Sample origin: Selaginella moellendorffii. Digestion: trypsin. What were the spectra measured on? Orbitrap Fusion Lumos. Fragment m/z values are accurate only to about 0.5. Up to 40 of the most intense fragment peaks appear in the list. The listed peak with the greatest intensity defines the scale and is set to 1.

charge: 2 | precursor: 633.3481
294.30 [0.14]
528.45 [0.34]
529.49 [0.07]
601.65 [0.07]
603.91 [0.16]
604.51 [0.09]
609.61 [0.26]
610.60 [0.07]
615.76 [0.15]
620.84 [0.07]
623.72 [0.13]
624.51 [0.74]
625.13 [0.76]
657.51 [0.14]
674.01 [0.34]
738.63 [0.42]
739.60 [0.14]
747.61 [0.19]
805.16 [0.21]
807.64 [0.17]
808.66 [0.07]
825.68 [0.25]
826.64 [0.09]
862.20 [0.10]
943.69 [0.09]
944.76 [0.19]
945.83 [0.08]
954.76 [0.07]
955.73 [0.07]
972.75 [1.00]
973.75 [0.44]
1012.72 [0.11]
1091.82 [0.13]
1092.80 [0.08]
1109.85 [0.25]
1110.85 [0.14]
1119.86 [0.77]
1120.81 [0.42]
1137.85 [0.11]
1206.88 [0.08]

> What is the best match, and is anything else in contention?
RPLIEESFFK (confidence 99%)

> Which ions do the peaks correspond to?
[(294.30, "y2"), (528.45, "y4"), (529.49, "y4+i"), (609.61, "b5"), (610.60, "b5+i"), (624.51, "parent-H2O²⁺"), (657.51, "y5"), (738.63, "b6"), (739.60, "b6+i"), (807.64, "b7-H2O"), (825.68, "b7"), (826.64, "b7+i"), (944.76, "a8"), (954.76, "b8-H2O"), (972.75, "b8"), (973.75, "b8+i"), (1012.72, "y8"), (1091.82, "y9-H2O or a9"), (1109.85, "y9"), (1110.85, "y9+i"), (1119.86, "b9"), (1120.81, "b9+i")]

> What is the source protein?
Nucleosome assembly protein family (SELMODRAFT_89449, D8RAP3), residues 172 to 181 (not unique: other genes encoding it, 1).

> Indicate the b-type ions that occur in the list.
b5, b6, b7, b8 and b9.

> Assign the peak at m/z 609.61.
The annotation at m/z 609.61 is b5, which stands for the first 5 residues (RPLIE), charge 1+.